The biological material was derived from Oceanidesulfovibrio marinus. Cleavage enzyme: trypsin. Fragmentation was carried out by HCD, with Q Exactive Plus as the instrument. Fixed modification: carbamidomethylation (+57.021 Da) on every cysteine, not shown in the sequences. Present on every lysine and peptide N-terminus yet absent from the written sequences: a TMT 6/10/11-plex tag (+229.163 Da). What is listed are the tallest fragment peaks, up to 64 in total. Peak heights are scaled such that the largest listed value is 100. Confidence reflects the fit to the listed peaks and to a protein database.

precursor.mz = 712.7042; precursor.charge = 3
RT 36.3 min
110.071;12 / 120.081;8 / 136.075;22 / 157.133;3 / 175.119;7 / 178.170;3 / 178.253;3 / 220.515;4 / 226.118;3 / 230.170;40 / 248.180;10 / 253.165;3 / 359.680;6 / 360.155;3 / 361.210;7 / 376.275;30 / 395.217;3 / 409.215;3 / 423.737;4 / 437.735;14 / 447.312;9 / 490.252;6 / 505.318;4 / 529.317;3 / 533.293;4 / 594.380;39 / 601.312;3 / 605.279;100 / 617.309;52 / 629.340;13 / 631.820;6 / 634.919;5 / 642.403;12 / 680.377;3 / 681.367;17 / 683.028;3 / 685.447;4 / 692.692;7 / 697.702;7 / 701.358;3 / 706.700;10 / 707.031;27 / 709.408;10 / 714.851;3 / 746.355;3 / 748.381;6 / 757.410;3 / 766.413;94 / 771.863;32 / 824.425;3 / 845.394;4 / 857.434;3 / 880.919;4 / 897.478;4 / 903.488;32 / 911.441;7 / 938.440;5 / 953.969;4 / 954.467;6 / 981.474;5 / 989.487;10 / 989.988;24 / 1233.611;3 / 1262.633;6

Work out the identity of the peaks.
376.275: y1 +K
447.312: y2 +A
594.380: y3 +F
709.408: y4 +D
423.737: y5(2+) +H
903.488: y6 +G
1262.633: y9 +PFD
631.820: y9(2+)
766.413: y11(2+) +LR
361.210: b1 +M
490.252: b2 +E
605.279: b3 +D
437.735: b5(2+) +LR
1233.611: b8 +PFD
617.309: b8(2+)
771.863: b11(2+) +GHD
845.394: b12(2+) +F
880.919: b13(2+) +A
701.358: y10-NH3(2+)
757.410: y11-H2O(2+)
857.434: b5-NH3
706.700: precursor-H2O(3+)
707.031: precursor-NH3(3+)
360.155: int PFD
110.071: immonium H
120.081: immonium F
230.170: tag ion

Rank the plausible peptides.
MEDLRPFDGHDFAK
Confidence: almost certain, 99%

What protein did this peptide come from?
Signal recognition particle receptor FtsY (ftsY, A0ABX6NIW8), residues 472 to 485.

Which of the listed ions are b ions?
b1, b2, b3, b5, b8, b11, b12 and b13.

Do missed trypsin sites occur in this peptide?
None were missed.